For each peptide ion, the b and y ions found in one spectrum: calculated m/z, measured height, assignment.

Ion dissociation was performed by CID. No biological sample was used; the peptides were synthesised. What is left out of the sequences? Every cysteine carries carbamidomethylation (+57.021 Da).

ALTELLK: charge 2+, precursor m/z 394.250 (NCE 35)
147.1128=0.025 "y1"
185.1284=0.295 "b2"
260.1969=0.019 "y2"
286.1761=0.016 "b3"
302.1892=0.004 "y5^2"
358.7313=0.009 "y6^2"
373.2809=0.011 "y3"
415.2187=0.006 "b4"
502.3235=0.027 "y4"
528.3028=0.014 "b5"
603.3712=1.000 "y5"
641.3868=0.038 "b6"
716.4553=0.011 "y6"

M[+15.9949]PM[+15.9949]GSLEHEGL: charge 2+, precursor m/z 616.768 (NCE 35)
189.1234=0.035 "y2"
245.0954=0.150 "b2"
318.1660=0.093 "y3"
349.1794=0.009 "y6^2"
392.1308=0.115 "b3"
421.2061=0.023 "y8^2"
449.1523=0.092 "b4"
455.2249=0.276 "y4"
458.1886=0.152 "b8^2"
494.7238=0.285 "y9^2"
522.7099=1.000 "b9^2"
536.1843=0.075 "b5"
543.2502=0.184 "y10^2"
551.2206=0.754 "b10^2"
584.2675=0.199 "y5"
649.2684=0.032 "b6"
697.3515=0.151 "y6"
778.3110=0.109 "b7"
784.3835=0.131 "y7"
841.4050=0.280 "y8"
915.3699=0.168 "b8"
988.4404=0.306 "y9"
1044.4125=0.008 "b9"
1085.4932=0.018 "y10"
1101.4340=0.007 "b10"

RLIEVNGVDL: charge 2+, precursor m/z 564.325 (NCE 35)
247.1288=0.515 "y2"
270.1924=0.016 "b2"
306.1974=0.003 "b5^2"
346.1973=0.015 "y3"
363.2189=0.007 "b6^2"
383.2765=0.111 "b3"
391.7296=0.073 "b7^2"
403.2187=0.046 "y4"
441.2638=0.279 "b8^2"
498.7773=0.853 "b9^2"
512.3191=0.105 "b4"
517.2617=0.149 "y5"
611.3875=0.273 "b5"
616.3301=0.057 "y6"
725.4304=0.140 "b6"
745.3727=0.059 "y7"
782.4519=0.120 "b7"
858.4567=0.006 "y8"
881.5203=1.000 "b8"
996.5472=0.181 "b9"

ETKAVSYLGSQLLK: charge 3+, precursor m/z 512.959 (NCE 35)
147.1128=0.028 "y1"
187.1441=0.006 "y3^2"
231.0975=0.001 "b2"
251.1734=0.006 "y4^2"
260.1969=0.055 "y2"
265.1526=0.003 "b5^2"
294.6894=0.007 "y5^2"
323.2001=0.055 "y6^2"
359.1925=0.014 "b3"
373.2809=0.040 "y3"
379.7422=0.195 "y7^2"
390.2003=0.056 "b7^2"
430.2296=0.017 "b4"
446.7424=0.301 "b8^2"
461.2738=0.049 "y8^2"
475.2531=0.079 "b9^2"
501.3395=0.653 "y4"
504.7899=0.072 "y9^2"
518.7691=0.003 "b10^2"
529.2980=0.017 "b5"
554.3240=0.005 "y10^2"
582.7984=0.010 "b11^2"
588.3715=0.104 "y5"
616.3301=0.018 "b6"
639.3405=0.089 "b12^2"
645.3930=1.000 "y6"
653.8901=0.017 "y12^2"
695.8824=0.266 "b13^2"
704.4139=0.010 "y13^2"
758.4771=0.082 "y7"
779.3934=0.104 "b7"
892.4775=0.007 "b8"
921.5404=0.005 "y8"
1178.6780=0.004 "y11"

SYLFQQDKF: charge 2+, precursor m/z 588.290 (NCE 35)
166.0863=0.025 "y1"
251.1026=0.531 "b2"
269.1370=0.001 "y4^2"
294.1812=0.109 "y2"
333.1663=0.003 "y5^2"
364.1867=0.484 "b3"
406.7005=0.010 "y6^2"
409.2082=0.130 "y3"
463.2425=0.333 "y7^2"
505.7507=0.166 "b8^2"
511.2551=0.250 "b4"
537.2667=0.195 "y4"
544.7742=0.028 "y8^2"
639.3137=0.182 "b5"
665.3253=0.378 "y5"
767.3723=0.120 "b6"
812.3937=1.000 "y6"
882.3992=0.288 "b7"
925.4778=0.869 "y7"
1010.4942=0.504 "b8"
1088.5411=0.002 "y8"

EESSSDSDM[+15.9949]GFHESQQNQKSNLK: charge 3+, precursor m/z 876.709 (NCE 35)
259.0925=0.060 "b2"
346.1245=0.056 "b3"
359.2163=0.060 "y6^2"
416.2378=0.162 "y7^2"
461.2718=0.041 "y4"
480.2671=0.029 "y8^2"
520.1885=0.043 "b5"
544.2964=0.029 "y9^2"
587.8124=0.411 "y10^2"
589.3668=0.132 "y5"
635.2155=0.160 "b6"
717.4254=0.038 "y6"
720.8631=0.354 "y12^2"
722.2475=0.117 "b7"
794.3973=0.356 "y13^2"
822.9081=0.555 "y14^2"
831.4683=0.127 "y7"
896.4258=1.000 "y15^2"
953.9392=0.104 "y16^2"
984.3099=0.024 "b9"
997.4553=0.886 "y17^2"
1020.3796=0.010 "b18^2"
1054.9688=0.597 "y18^2"
1098.4847=0.463 "y19^2"
1142.0007=0.405 "y20^2"
1174.6174=0.062 "y10"
1185.5167=0.714 "y21^2"
1241.5066=0.011 "b22^2"
1325.4586=0.045 "b12"
1454.5012=0.041 "b13"
1541.5333=0.048 "b14"

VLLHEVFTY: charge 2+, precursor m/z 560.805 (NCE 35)
182.0812=0.349 "y1"
213.1598=0.030 "b2"
283.1288=0.496 "y2"
326.2438=0.006 "b3"
346.2105=0.001 "b6^2"
398.1872=0.001 "y6^2"
419.7447=0.011 "b7^2"
430.1973=0.343 "y3"
463.3027=0.030 "b4"
470.2686=0.252 "b8^2"
511.2713=0.025 "y8^2"
529.2657=0.057 "y4"
592.3453=0.042 "b5"
658.3083=0.012 "y5"
691.4138=0.606 "b6"
795.3672=0.017 "y6"
838.4822=0.825 "b7"
908.4512=0.106 "y7"
939.5298=1.000 "b8"
1021.5353=0.006 "y8"

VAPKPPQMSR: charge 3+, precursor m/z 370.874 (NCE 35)
171.1128=0.169 "b2"
175.1190=0.019 "y1"
197.0994=0.017 "y3^2"
247.1603=0.002 "b5^2"
261.1287=0.003 "y4^2"
262.1510=0.008 "y2"
268.1656=0.002 "b3"
295.6867=0.013 "b6^2"
359.7159=0.072 "b7^2"
393.1915=0.008 "y3"
396.2605=0.003 "b4"
422.2289=0.010 "y7^2"
425.2362=0.010 "b8^2"
468.7522=0.028 "b9^2"
470.7553=1.000 "y8^2"
493.3133=0.006 "b5"
506.2738=0.097 "y9^2"
590.3661=0.001 "b6"
618.3028=0.001 "y5"
715.3556=0.023 "y6"
718.4246=0.001 "b7"

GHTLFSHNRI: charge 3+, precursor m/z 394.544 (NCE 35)
132.1019=0.003 "y1"
144.6051=0.001 "y2^2"
195.0876=0.449 "b2"
201.6266=0.004 "y3^2"
205.1133=0.002 "b4^2"
270.1561=0.329 "y4^2"
288.2030=0.027 "y2"
296.1353=0.070 "b3"
313.6721=0.181 "y5^2"
322.1635=0.018 "b6^2"
387.2063=0.135 "y6^2"
402.2459=0.312 "y3"
409.2194=0.020 "b4"
443.7483=0.278 "y7^2"
447.7145=0.010 "b8^2"
494.2722=1.000 "y8^2"
525.7650=0.087 "b9^2"
539.3049=0.205 "y4"
556.2878=0.036 "b5"
562.8016=0.007 "y9^2"
626.3369=0.161 "y5"
643.3198=0.023 "b6"
773.4053=0.080 "y6"
780.3787=0.001 "b7"
886.4894=0.002 "y7"
894.4217=0.001 "b8"
987.5370=0.001 "y8"

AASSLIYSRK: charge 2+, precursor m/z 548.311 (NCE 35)
230.1135=0.077 "b3"
303.2139=0.053 "y2"
317.1456=0.054 "b4"
333.7003=0.047 "y5^2"
390.2423=0.319 "y6^2"
390.2459=0.319 "y3"
430.2296=0.227 "b5"
433.7584=0.199 "y7^2"
477.2744=0.868 "y8^2"
512.7929=0.252 "y9^2"
543.3137=0.006 "b6"
553.3093=0.275 "y4"
666.3933=1.000 "y5"
706.3770=0.073 "b7"
779.4774=0.462 "y6"
793.4091=0.015 "b8"
866.5094=0.130 "y7"
949.5101=0.171 "b9"
953.5414=0.119 "y8"
1024.5786=0.005 "y9"

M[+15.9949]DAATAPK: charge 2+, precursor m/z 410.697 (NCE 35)
147.1128=0.095 "y1"
244.1474=0.477 "y5^2"
244.1656=0.477 "y2"
263.0696=0.456 "b2"
315.2027=0.744 "y3"
334.1067=0.584 "b3"
337.1794=0.106 "y7^2"
416.2504=0.230 "y4"
487.2875=1.000 "y5"
506.1915=0.102 "b5"
558.3246=0.727 "y6"
577.2286=0.201 "b6"
673.3515=0.264 "y7"
674.2814=0.110 "b7"

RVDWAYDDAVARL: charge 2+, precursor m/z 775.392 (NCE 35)
256.1768=0.016 "b2"
288.2030=0.004 "y2"
359.2401=0.016 "y3"
371.2037=0.413 "b3"
380.2034=0.002 "y7^2"
396.1954=0.005 "b6^2"
458.3085=0.018 "y4"
497.2536=0.021 "y9^2"
511.2223=0.012 "b8^2"
529.3456=0.541 "y5"
557.2831=0.061 "b4"
590.2933=0.014 "y10^2"
596.2751=0.014 "b10^2"
628.3202=0.062 "b5"
631.7936=0.029 "b11^2"
644.3726=1.000 "y6"
647.8068=0.040 "y11^2"
697.3409=0.049 "y12^2"
709.8442=0.333 "b12^2"
759.3995=0.086 "y7"
791.3835=0.026 "b6"
906.4105=0.481 "b7"
922.4629=0.032 "y8"
993.5000=0.056 "y9"
1021.4374=0.577 "b8"
1092.4745=0.075 "b9"
1179.5793=0.666 "y10"
1191.5430=0.082 "b10"
1262.5801=0.033 "b11"
1294.6062=0.037 "y11"
1393.6747=0.022 "y12"
1418.6812=0.006 "b12"